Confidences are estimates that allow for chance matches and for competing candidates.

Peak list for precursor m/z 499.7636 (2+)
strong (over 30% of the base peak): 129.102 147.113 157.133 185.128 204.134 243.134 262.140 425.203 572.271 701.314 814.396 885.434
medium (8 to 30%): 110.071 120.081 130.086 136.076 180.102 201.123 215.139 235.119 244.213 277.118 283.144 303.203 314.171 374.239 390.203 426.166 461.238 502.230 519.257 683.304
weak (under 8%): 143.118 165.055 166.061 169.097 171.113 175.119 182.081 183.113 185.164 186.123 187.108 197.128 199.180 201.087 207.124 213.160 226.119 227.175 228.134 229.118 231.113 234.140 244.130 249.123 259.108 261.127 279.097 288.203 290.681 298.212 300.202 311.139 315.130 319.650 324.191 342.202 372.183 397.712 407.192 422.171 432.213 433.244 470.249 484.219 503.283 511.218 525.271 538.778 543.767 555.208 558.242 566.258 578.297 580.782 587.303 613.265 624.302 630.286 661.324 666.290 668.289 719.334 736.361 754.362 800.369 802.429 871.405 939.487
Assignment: IALEFYDK - 99%
Elemental formula: C48H71N9O14; Calculated mass: 997.5120 Da; Precursor error: +0.6 ppm; Explained intensity: 69%; Protein: AP complex mu/sigma subunit domain-containing protein (EHI_122850, C4M5L6); Protein positions: 116-123; Residues the ladder does not order: none
Marked peaks:
ion	m/z
imm(F)	120.081
y1-H2O	129.102
y1-NH3	130.086
imm(Y)	136.076
y1	147.113
a2	157.133
b2	185.128
int LE-CO	215.139
int LE	243.134
y2-H2O	244.130
y2	262.140
int YD	279.097
int FY-CO	283.144
b3	298.212
int FY	311.139
int ALE	314.171
int LEF	390.203
y3-H2O	407.192
y3	425.203
int FYD	426.166
int ALEF	461.238
int EFYD	555.208
y4	572.271
y5-H2O	683.304
y5	701.314
y6	814.396
y7	885.434
Likely also present: EFKDQALEVLM(ox)PHHGELEAVGK (5+), giving y2 204.134, b2 277.118, y3 303.203, y4 374.239, y5 503.283, b6 719.334, y8 802.429, y9 939.487

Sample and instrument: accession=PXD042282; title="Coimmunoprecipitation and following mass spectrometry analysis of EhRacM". Organism(s): Entamoeba histolytica HM-1:IMSS. Conditions of this sample: strain: HM-1:IMSS; material: trophozoites; genotype: HA-EhRacM overexpression; treatment: DSP crosslinking; medium: BIS medium; extract: anti-HA co-immunoprecipitation eluate. Peptides were produced with trypsin as the protease. The spectra were recorded on Orbitrap Fusion Lumos.